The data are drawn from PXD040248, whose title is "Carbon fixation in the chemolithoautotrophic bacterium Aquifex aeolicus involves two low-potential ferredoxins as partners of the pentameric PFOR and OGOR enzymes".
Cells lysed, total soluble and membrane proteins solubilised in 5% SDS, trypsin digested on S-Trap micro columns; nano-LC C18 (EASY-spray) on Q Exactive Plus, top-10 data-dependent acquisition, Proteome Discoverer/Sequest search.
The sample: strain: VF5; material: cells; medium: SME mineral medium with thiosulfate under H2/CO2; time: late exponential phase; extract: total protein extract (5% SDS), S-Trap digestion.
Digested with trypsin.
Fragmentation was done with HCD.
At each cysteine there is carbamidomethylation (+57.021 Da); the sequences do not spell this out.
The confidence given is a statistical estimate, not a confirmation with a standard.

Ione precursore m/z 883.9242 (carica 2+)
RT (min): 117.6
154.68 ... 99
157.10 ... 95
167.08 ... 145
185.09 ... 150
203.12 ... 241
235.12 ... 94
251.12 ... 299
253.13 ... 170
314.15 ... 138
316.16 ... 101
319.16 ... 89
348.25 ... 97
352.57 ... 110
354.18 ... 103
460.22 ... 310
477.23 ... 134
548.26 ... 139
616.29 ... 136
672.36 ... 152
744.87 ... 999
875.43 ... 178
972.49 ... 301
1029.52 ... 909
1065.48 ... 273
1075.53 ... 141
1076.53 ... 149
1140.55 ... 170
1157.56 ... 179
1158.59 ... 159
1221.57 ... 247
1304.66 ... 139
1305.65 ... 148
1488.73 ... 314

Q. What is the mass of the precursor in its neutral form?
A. The value is 1765.834 Da, the product of (m/z − 1.00728) and 2.

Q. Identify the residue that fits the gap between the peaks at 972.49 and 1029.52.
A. The gap comes to 57.03. The residue that fits is glycine (G), residue mass 57.02.

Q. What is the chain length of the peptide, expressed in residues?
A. 17 amino acid residues.

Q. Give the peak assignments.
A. 319.16 (y3), 477.23 (y5), 548.26 (y6), 875.43 (y9), 972.49 (y10), 1029.52 (y11), 1157.56 (y12), 1304.66 (y13), 1488.73 (y15), 744.87 (y15++), 1140.55 (y12-NH3), 251.12 (a2), 157.10 (int PS-CO), 167.08 (int PS-H2O), 185.09 (int PS), 460.22 (int PSFQ)

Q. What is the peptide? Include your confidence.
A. FMPSFQGPEVVASAGDK
Probability correct: 99%

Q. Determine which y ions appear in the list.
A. y3, y5, y6, y9, y10, y11, y12, y13 and y15.

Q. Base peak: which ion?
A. The peak at m/z 744.87 belongs to y15++, i.e. the last 15 residues (PSFQGPEVVASAGDK), charge 2+.